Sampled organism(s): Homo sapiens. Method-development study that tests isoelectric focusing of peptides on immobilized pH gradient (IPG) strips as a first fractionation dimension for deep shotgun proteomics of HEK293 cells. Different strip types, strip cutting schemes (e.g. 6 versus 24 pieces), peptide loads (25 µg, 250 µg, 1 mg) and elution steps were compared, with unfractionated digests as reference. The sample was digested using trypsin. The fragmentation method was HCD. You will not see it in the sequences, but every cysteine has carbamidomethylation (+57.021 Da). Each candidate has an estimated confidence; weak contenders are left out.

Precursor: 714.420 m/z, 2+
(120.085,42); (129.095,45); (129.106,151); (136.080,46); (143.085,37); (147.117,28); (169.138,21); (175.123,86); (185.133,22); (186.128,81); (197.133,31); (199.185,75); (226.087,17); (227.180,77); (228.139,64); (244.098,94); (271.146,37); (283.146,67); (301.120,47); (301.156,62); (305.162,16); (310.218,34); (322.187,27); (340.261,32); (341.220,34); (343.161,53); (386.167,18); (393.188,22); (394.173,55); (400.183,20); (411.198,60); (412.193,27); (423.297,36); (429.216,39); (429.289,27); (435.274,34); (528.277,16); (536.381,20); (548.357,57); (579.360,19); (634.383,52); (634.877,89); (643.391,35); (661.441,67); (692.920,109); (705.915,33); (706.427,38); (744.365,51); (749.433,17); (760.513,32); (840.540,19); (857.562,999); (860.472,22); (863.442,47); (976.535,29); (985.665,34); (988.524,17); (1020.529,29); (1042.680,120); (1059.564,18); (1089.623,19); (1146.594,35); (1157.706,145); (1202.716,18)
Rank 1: [Carbamyl]-VQDGKPVILLFR
Confidence: 99%
Mods: carbamylation on the N-terminus | Chemical formula: C66H110N18O17 | Share of listed intensity explained: 51% | Bond coverage: 10 of 11 | Protein match: Aladin (AAAS, Q9NRG9) | Position in protein: 421-432 | Species: Homo sapiens | Neutral mass: 1426.825 Da | Order not fixed by the main ion series: F11-R12
Annotation:
  305.16 y2-17
  322.19 y2
  340.26 ILL internal
  386.17 b3
  423.30 PVIL internal
  429.29 y7^2
  435.27 y3
  536.38 PVILL internal
  548.36 y4
  579.36 y10^2
  634.38 y11-18^2
  634.88 y11-17^2
  643.39 y11^2
  661.44 y5
  705.92 precursor-17^2
  760.51 y6
  840.54 y7-17
  857.56 y7
  976.54 b9-17
  985.67 y8
  1042.68 y9
  1089.62 b10-17
  1157.71 y10